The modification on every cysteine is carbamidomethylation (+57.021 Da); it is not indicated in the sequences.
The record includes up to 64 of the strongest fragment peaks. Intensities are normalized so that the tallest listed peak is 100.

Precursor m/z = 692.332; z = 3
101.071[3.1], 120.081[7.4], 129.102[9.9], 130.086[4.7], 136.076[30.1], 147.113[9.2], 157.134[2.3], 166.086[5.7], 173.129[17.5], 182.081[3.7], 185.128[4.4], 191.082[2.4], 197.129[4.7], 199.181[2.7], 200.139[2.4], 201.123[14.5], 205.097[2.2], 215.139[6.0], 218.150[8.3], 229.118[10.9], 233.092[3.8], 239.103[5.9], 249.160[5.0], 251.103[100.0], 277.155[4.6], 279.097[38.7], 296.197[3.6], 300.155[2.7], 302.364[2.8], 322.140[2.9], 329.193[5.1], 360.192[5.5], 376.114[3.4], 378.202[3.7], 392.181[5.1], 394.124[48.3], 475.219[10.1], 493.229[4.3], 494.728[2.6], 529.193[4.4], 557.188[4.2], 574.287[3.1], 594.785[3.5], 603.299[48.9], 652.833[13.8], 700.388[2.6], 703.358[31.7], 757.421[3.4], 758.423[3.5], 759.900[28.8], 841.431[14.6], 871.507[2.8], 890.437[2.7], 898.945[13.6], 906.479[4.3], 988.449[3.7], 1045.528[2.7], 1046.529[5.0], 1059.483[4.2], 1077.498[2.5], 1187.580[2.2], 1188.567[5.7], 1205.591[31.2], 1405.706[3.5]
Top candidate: DYDYLTVPSDRFEQQAK [95%]
PTMs: none; Chemical formula: C92H135N23O32; Matched intensity: 74%; Residues whose order the peaks leave open: D1-Y2, P8-D10, R11-Q15
Interpreted peaks:
- 101.071: imm(Q)
- 120.081: imm(F)
- 129.102: y1-H2O
- 130.086: y1-NH3
- 136.076: imm(Y)
- 147.113: y1
- 197.129: VP internal
- 200.139: y2-H2O
- 201.123: y2-NH3
- 215.139: LT internal
- 218.150: y2
- 249.160: YL-CO internal
- 251.103: a2
- 277.155: YL internal
- 279.097: b2
- 360.192: YLT-H2O internal
- 376.114: b3-H2O
- 378.202: YLT internal
- 392.181: DYL internal
- 394.124: b3
- 493.229: DYLT internal
- 529.193: a4
- 557.188: b4
- 594.785: y10-NH3^2+
- 652.833: y11^2+
- 703.358: y12^2+
- 759.900: y13^2+
- 841.431: y14^2+
- 890.437: y15-NH3^2+
- 898.945: y15^2+
- 906.479: y7
- 1187.580: y10-H2O
- 1188.567: y10-NH3
- 1205.591: y10
- 1405.706: y12

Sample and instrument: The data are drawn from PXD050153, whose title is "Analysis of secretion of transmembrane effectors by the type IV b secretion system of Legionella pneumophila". Sample origin: Legionella pneumophila. Peptides were generated by digestion with trypsin. The instrument was Q Exactive, and the fragmentation method was HCD.